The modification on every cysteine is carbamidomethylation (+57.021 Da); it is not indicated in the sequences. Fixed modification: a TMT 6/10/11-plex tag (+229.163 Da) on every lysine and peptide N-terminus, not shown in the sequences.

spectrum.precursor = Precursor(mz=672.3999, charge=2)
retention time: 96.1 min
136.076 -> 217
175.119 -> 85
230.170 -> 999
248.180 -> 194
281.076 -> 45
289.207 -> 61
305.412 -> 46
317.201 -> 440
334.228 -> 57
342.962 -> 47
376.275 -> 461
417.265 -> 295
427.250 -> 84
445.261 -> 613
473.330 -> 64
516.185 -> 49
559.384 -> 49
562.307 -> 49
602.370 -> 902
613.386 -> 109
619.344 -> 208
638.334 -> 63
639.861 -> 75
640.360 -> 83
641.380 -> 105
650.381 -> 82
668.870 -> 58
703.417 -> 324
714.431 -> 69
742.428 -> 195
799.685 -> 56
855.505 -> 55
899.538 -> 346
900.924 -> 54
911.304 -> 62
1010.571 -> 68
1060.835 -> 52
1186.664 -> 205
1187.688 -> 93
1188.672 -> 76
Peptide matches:
1. SQPVTPEK, probability 95%
Elemental formula: C54[13C]8H104N12[15N]2O18
Calculated monoisotopic mass: 1342.7862 Da
Mass error: -0.7 ppm
Residues whose order the peaks leave open: P3-V4, P6-E7
Identified fragments:
| m/z | ion |
|---|---|
| 230.170 | cleaved tag |
| 289.207 | a1 |
| 317.201 | b1 |
| 376.275 | y1 |
| 417.265 | a2 |
| 427.250 | b2-H2O |
| 445.261 | b2 |
| 602.370 | y3 |
| 613.386 | a4 |
| 641.380 | b4 |
| 703.417 | y4 |
| 714.431 | a5 |
| 742.428 | b5 |
| 899.538 | y6 |
| 1010.571 | y7-NH3 |

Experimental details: Organism of origin: Homo sapiens. Sample conditions: material: lung tissue; clinical group: never-smoker lung adenocarcinoma without EGFR or ALK alteration; extract: tryptic peptides, high-pH reversed-phase fraction, global proteome; fraction: 11. Digestion was done with trypsin. Spectra were acquired by HCD fragmentation; the instrument was Q Exactive.